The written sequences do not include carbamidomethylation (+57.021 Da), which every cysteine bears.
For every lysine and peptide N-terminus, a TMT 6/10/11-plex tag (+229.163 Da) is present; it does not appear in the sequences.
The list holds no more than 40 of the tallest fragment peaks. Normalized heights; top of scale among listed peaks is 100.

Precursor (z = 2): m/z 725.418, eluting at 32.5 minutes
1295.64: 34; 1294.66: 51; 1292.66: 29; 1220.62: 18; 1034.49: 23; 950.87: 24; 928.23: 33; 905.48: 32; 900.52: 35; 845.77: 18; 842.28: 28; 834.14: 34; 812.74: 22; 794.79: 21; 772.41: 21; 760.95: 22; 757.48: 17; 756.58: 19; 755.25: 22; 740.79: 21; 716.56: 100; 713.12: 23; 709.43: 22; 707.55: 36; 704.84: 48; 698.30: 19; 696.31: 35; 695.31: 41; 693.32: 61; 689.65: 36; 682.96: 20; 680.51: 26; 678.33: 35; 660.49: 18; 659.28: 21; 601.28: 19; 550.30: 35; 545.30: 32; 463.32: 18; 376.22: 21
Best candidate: SVENLQSSK
Probability: 99%
PTMs: only the fixed ones | Molecular formula: C56[13C]8H110N14[15N]2O21 | Theoretical neutral mass: 1448.8241 Da | Intensity explained: 31% | Cleavages seen: 7 of 8 | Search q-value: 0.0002 | Source protein: Nitric oxide synthase 3 (NOS3, P29474) | Location: 765-773 | Organism: Homo sapiens | Order taken from the database: S1-V2
Marked peaks: 376.22 is y1+, 463.32 is y2+, 550.30 is y3+, 678.33 is y4+, 905.48 is y6+, 1034.49 is y7+, 545.30 is b3+, 659.28 is b4+, 772.41 is b5+, 900.52 is b6+, 716.56 is precursor-H2O++

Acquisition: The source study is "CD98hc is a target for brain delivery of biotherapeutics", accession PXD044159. Sample species: Homo sapiens. Proteins were cut into peptides with trypsin. Mass spectrometer Orbitrap Fusion, fragmentation CID. Low-resolution MS/MS; allow 0.5 m/z on fragment masses.